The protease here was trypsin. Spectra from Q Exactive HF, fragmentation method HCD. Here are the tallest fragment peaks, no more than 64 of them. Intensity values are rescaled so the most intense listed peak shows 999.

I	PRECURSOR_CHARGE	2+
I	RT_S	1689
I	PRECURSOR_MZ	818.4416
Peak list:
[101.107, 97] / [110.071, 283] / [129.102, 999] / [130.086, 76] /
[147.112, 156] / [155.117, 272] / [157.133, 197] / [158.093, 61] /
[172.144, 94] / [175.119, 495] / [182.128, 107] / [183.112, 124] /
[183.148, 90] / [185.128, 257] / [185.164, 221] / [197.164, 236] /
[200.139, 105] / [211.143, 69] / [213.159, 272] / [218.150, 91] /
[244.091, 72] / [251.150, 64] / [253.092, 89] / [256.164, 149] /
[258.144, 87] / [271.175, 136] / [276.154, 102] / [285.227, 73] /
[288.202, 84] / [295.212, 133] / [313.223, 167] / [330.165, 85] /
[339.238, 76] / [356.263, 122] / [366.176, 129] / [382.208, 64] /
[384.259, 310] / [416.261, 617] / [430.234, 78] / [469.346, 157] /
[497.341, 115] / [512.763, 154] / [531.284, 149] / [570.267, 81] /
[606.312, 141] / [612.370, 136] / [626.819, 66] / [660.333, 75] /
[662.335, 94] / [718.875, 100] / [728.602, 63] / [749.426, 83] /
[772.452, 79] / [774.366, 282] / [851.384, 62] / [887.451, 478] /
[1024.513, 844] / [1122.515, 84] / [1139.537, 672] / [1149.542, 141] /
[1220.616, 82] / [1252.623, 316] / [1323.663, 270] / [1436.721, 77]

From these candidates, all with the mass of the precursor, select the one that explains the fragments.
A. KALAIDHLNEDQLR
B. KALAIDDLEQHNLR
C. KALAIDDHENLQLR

A. Per candidate, the matched b and y ions number 24 for A, 17 for B and 19 for C.

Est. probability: 99%
Assignments: 101.11 a1, 110.07 imm. H, 157.13 internal AL-CO, 158.09 y1-NH3, 172.14 a2, 175.12 y1, 182.13 b2-H2O, 183.11 b2-NH3, 185.13 internal AL, 200.14 b2, 244.09 internal NE, 251.15 internal HL, 253.09 internal DH, 256.16 internal ALA, 271.18 y2-NH3, 285.23 a3, 288.20 y2, 295.21 b3-H2O, 313.22 b3, 356.26 a4, 366.18 internal IDH, 384.26 b4, 416.26 y3, 469.35 a5, 497.34 b5, 512.76 y8++, 531.28 y4, 570.27 y9++, 612.37 b6, 626.82 y10++, 660.33 y5, 662.34 y11++, 718.88 y12++, 749.43 b7, 774.37 y6, 887.45 y7, 1024.51 y8, 1122.52 y9-NH3, 1139.54 y9, 1220.62 b11, 1252.62 y10, 1323.66 y11, 1436.72 y12